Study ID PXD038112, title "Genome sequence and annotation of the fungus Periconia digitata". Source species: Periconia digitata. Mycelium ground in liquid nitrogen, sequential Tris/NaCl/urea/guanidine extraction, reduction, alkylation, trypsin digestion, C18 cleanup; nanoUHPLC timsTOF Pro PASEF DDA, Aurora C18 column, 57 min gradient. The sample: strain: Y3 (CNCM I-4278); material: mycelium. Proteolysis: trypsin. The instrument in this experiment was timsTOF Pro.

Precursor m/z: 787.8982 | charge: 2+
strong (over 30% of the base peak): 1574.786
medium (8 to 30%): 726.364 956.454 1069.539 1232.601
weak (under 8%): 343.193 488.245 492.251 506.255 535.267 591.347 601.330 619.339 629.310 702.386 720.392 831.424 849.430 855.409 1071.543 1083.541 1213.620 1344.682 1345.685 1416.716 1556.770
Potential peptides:
1) SAALYLTEPHPYGR, probability 0.99
Mods: none
Chemical formula: C72H107N19O21
Theoretical neutral mass: 1573.7889 Da
Mass error: -4.5 ppm
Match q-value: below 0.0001
Fragment annotation: y4 at 492.251 | y5 at 629.310 | y6 at 726.364 | y7 at 855.409 | y8 at 956.454 | y9 at 1069.539 | y9(2+) at 535.267 | y10 at 1232.601 | y11 at 1345.685 | y12 at 1416.716 | b4 at 343.193 | b5 at 506.255 | b6 at 619.339 | b7 at 720.392 | b8 at 849.430 | b10 at 1083.541 | b5-18 at 488.245 | b6-18 at 601.330 | b7-18 at 702.386 | b8-18 at 831.424 | a6 at 591.347 | prec at 1574.786